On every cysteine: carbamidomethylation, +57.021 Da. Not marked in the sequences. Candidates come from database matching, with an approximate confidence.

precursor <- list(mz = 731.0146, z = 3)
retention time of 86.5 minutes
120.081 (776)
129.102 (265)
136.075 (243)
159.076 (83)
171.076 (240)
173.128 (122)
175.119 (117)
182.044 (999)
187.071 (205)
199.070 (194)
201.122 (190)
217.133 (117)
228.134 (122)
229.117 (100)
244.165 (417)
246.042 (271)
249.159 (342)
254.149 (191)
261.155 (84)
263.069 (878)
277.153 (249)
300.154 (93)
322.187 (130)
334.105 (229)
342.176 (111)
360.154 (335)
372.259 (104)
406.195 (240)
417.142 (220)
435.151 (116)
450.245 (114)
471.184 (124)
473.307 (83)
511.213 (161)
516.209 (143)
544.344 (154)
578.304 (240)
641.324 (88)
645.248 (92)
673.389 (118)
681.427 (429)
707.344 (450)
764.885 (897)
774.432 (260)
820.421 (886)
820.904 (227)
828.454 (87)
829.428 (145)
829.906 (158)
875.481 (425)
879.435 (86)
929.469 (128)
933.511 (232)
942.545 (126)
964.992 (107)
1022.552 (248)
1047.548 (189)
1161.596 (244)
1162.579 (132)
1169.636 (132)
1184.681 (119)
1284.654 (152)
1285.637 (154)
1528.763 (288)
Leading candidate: DM[+15.9949]ATVEPFDFFTTEATKPK - firm
Mods: oxidation on M2 | Error: +1.3 ppm | Cleavages seen: 13 of 18 | Protein's organism: Marchantia polymorpha | Observed mass: 2190.022 Da | Residues whose order the peaks leave open: D1-M2, V5-E6, P7-F8, D9-F10, P18-K19
Annotation:
| m/z | ion |
|---|---|
| 120.081 | F immonium |
| 129.102 | y1-H2O |
| 173.128 | int. TV-CO |
| 199.070 | b2-CH4SO |
| 201.122 | int. TV |
| 229.117 | int. VE |
| 244.165 | y2 |
| 263.069 | b2 |
| 334.105 | b3 |
| 360.154 | int. PFD |
| 372.259 | y3 |
| 417.142 | b4-H2O |
| 435.151 | b4 |
| 473.307 | y4 |
| 511.213 | int. DFFT |
| 516.209 | b5-H2O |
| 544.344 | y5 |
| 645.248 | b6-H2O |
| 673.389 | y6 |
| 707.344 | y12-H2O++ |
| 764.885 | y13++ |
| 774.432 | y7 |
| 820.904 | y14-NH3++ |
| 875.481 | y8 |
| 929.469 | y16++ |
| 964.992 | y17++ |
| 1022.552 | y9 |
| 1284.654 | y11 |
| 1528.763 | y13 |

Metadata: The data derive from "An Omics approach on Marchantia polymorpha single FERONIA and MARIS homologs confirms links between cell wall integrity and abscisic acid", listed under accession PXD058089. Derived from Marchantia polymorpha. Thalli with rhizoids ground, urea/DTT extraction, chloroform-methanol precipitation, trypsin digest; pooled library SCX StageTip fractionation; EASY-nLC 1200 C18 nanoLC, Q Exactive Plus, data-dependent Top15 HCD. Sample details: run type: fraction series; material: thallus with rhizoids; pooled conditions: Tak-1, Tak-2, Mpfer-1, Mpmri-1; extract: strong cation exchange fractionation; fraction: SCX fraction 7. The sample was digested using trypsin. MS2 spectra: HCD, acquired on Q Exactive Plus.